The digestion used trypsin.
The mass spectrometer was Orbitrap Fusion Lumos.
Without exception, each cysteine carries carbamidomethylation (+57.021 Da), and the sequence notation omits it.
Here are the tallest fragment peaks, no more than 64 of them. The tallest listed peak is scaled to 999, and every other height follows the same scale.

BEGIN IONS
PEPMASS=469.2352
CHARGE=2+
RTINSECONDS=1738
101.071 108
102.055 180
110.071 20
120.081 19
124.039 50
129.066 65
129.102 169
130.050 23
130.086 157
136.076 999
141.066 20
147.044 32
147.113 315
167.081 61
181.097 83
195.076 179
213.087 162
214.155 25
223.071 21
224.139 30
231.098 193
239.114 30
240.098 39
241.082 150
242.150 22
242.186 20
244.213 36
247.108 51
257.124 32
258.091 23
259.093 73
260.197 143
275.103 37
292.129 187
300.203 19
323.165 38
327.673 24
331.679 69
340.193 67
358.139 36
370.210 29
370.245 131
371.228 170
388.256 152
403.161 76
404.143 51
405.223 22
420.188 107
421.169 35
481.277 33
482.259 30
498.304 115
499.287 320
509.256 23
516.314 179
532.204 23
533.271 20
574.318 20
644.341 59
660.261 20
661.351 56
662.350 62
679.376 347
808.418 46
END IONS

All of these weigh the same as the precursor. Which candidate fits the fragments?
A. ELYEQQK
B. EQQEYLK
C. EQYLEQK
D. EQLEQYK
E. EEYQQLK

E, that is, EEYQQLK. b and y ion matches: 2 for A, 3 for B, 3 for C, 2 for D and 8 for E.

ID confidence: confident
Explained peaks: {"imm Q": 101.071, "a1": 102.055, "y1-H2O": 129.102, "y1-NH3": 130.086, "imm Y": 136.076, "y1": 147.113, "internal-QL-CO": 214.155, "a2": 231.098, "b2-H2O": 241.082, "internal-QL": 242.150, "y2-H2O": 242.186, "internal-QQ": 257.124, "b2": 259.093, "y2": 260.197, "internal-YQ": 292.129, "y5-NH3 2+": 331.679, "y5 2+": 340.193, "internal-QQL": 370.210, "y3-H2O": 370.245, "y3-NH3": 371.228, "y3": 388.256, "internal-EYQ-H2O": 403.161, "b3-H2O": 404.143, "internal-YQQ": 420.188, "internal-EYQ": 421.169, "y4-H2O": 498.304, "y4-NH3": 499.287, "y4": 516.314, "b4-H2O": 532.204, "internal-YQQL": 533.271, "b5-H2O": 660.261, "y5-NH3": 662.350, "y5": 679.376, "y6": 808.418}